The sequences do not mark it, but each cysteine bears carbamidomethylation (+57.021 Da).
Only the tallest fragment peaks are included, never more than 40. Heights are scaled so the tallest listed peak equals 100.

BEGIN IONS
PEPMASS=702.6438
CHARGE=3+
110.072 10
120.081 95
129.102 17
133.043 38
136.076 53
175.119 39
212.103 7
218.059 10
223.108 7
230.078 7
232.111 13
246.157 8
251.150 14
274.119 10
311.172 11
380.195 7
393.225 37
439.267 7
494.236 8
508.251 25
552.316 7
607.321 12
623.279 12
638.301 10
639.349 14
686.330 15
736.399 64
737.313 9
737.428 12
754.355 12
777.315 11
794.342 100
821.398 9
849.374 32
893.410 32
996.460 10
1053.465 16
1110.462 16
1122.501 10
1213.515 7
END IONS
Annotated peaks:
- 175.119: y1 +R
- 246.157: y2 +A
- 393.225: y3 +F
- 508.251: y4 +D
- 623.279: y5 +D
- 794.342: y7 +GN
- 893.410: y8 +V
- 1110.462: y10 +GC
- 439.267: b4
- 686.330: b6 +CS
- 996.460: b8 +YF
- 1213.515: b10 +GC
- 777.315: y7-17
- 1053.465: parent^2
- 212.103: int(PN)
- 218.059: int(GC)
- 230.078: int(ND)
- 311.172: int(PNV)
- 120.081: Imm-F
- 133.043: Imm-C(cam)
- 136.076: Imm-Y
Possible peptides:
- KPNVCSYFGCVGNDDFAR - almost certain, 99%
Modifications: only the fixed ones
Theoretical neutral mass: 2104.9095 Da
Precursor error: +0.0 ppm
Intensity explained: 67%
Bond coverage: 10 of 17
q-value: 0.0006
Measured neutral mass: 2104.910 Da
Order not fixed by the main ion series: K1-V4, C5-S6, Y7-F8, G9-C10, G12-N13

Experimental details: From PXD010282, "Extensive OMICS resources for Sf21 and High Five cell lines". Species listed for the study: Spodoptera frugiperda and Trichoplusia ni. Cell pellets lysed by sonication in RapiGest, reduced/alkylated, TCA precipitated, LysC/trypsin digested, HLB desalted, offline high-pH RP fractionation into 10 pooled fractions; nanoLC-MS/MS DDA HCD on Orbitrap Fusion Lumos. Experimental condition: strain: Sf21; material: cells; extract: tryptic peptides, high pH reversed-phase prefractionated; method: MaxQuant Andromeda peak list, HCD FTMS. The peptides result from digestion with trypsin. Processing: isotope clusters collapsed and converted to charge 1; other peaks left as measured.